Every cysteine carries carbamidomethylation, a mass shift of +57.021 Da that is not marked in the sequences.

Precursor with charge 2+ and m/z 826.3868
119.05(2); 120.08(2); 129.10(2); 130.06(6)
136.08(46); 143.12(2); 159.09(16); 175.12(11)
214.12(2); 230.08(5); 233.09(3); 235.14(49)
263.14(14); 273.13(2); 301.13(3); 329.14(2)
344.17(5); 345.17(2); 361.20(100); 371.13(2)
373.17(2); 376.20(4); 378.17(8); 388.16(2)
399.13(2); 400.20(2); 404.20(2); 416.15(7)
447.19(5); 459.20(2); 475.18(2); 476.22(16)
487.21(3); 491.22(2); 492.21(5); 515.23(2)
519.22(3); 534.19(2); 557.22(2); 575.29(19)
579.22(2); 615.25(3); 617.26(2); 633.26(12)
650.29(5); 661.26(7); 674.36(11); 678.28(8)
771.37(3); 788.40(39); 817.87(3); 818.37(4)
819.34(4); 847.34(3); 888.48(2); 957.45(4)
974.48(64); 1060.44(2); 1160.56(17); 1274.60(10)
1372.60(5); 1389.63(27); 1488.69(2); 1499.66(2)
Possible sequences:
1. YVDNWWNVVDWR, 0.99
Modified residues: none
Molecular formula: C79H102N20O20
Calculated mass: 1650.7579 Da
Precursor mass error: +0.7 ppm
Share of listed intensity explained: 88%
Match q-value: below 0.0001
Source protein: superoxide dismutase (BATR1942_08335, A0ABM5LXD3)
Protein positions: 253-264
Species: Bacillus atrophaeus
Observed mass: 1650.759 Da
Fragment assignments: imm. Y at 136.08, imm. W at 159.09, y1 at 175.12, int NV at 214.12, int DN at 230.08, a2 at 235.14, b2 at 263.14, int NW-CO at 273.13, int NW at 301.13, int VDN at 329.14, y2-NH3 at 344.17, int WW-CO at 345.17, y2 at 361.20, int WW at 373.17, b3 at 378.17, int WNV at 400.20, int DNW at 416.15, y3-NH3 at 459.20, b4-NH3 at 475.18, y3 at 476.22, b4 at 492.21, int VDNW at 515.23, y4 at 575.29, a5 at 650.29, b5-NH3 at 661.26, y5 at 674.36, b5 at 678.28, y6-NH3 at 771.37, y6 at 788.40, p-NH3 2+ at 817.87, p-NH3 2+ iso1 at 818.37, b6-NH3 at 847.34, y7-NH3 at 957.45, y7 at 974.48, y8 at 1160.56, y9 at 1274.60, y10-NH3 at 1372.60, y10 at 1389.63, y11 at 1488.69

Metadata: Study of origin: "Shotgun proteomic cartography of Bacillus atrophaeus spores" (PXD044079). This one is from Bacillus atrophaeus ATCC 9372. Conditions of this sample: strain: ATCC 9372; material: spores; extract: SDS-PAGE single band, trypsin digest. Digested with trypsin. Acquisition instrument: Q Exactive HF.